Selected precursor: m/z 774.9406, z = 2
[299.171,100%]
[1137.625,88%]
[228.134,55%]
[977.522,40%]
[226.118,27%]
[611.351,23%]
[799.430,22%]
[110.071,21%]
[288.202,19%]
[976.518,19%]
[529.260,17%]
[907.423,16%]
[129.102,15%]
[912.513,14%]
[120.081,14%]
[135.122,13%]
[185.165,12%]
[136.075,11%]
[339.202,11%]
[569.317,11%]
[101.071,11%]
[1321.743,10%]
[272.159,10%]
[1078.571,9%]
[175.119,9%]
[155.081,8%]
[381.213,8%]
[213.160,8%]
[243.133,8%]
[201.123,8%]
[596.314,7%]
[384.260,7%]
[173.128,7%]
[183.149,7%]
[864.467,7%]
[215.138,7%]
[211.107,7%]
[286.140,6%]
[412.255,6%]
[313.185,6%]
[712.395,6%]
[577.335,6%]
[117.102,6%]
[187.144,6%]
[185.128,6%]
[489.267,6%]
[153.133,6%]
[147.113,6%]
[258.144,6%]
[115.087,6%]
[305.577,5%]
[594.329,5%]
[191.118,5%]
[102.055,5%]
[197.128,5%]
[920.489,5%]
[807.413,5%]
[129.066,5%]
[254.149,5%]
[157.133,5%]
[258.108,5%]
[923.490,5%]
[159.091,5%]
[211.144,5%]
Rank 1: VQALPQISTPPEIR [confident]
Elemental formula: C69H117N19O21 | Monoisotopic mass: 1547.8671 Da | Backbone bonds with an ion: 9 of 13 | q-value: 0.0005 | Source protein: Basement membrane-specific heparan sulfate proteoglycan core protein (Hspg2, Q05793) | Precursor neutral mass: 1547.867 Da | Stretches of unproven order: V1-Q2, P5-Q6, P10-E12
Assignments: 101.071 -> imm Q, 102.055 -> imm E, 157.133 -> int AL-CO, 173.128 -> int IS-CO, 175.119 -> y1, 183.149 -> int LP-CO, 185.128 -> int AL, 201.123 -> int IS, 211.107 -> b2-NH3, 211.144 -> int LP, 215.138 -> int EI-CO, 226.118 -> int PQ, 228.134 -> b2, 243.133 -> int EI, 286.140 -> int STP, 288.202 -> y2, 299.171 -> b3, 313.185 -> int QAL, 339.202 -> int LPQ, 384.260 -> a4, 412.255 -> b4, 569.317 -> y10^2, 594.329 -> y5-NH3, 611.351 -> y5, 712.395 -> y6, 799.430 -> y7, 912.513 -> y8, 1137.625 -> y10, 1321.743 -> y12

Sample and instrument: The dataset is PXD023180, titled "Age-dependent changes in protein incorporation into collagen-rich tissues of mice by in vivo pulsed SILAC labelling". The specimen is from Mus musculus. Sample details: treatment: pulsed SILAC heavy lysine diet. Proteolysis: trypsin. Fragmentation type: HCD.